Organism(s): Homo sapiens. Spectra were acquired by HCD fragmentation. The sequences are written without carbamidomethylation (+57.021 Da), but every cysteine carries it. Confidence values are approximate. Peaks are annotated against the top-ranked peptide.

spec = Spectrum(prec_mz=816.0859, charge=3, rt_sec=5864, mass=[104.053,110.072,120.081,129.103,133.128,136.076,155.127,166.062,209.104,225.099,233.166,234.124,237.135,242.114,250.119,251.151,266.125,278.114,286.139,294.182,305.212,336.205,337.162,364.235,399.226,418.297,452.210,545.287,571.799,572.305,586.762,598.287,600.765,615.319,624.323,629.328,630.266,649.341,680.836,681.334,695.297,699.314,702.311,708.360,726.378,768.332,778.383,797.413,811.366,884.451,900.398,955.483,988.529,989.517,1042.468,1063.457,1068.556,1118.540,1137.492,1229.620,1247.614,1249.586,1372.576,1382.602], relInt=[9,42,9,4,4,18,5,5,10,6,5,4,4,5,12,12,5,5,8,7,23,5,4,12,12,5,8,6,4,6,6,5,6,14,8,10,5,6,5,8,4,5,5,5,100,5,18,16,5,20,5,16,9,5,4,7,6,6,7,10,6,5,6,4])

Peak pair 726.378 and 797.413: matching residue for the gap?
A residue mass of 71.037, that of alanine (A), matches the observed gap of 71.035.

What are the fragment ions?
mz,ion
104.053,imm M
110.072,imm H
129.103,y(1)-18
237.135,b(2)
336.205,b(3)
545.287,b(10)^2+
571.799,b(11)-18^2+
572.305,b(11)-18^2+ 13C
615.319,b(12)-18^2+
624.323,b(12)^2+
629.328,y(5)
649.341,b(6)
680.836,b(13)-18^2+
681.334,b(13)-17^2+
708.360,y(6)-18
726.378,y(6)
778.383,b(7)
797.413,y(7)
884.451,y(8)
955.483,y(9)
988.529,b(9)
1068.556,y(10)
1229.620,b(12)-18

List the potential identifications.
VHVQGQEPLTASMLASAPPQEQK
Confidence: 99%

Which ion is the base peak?
For m/z 726.378, the assignment is y(6): the last 6 residues (PPQEQK), charge 1+.

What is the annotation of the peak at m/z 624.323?
m/z 624.323, ion b(12)^2+, the first 12 residues (VHVQGQEPLTAS), charge 2+.

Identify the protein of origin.
Polyadenylate-binding protein 1 (PABPC1, P11940), residues 537 to 559.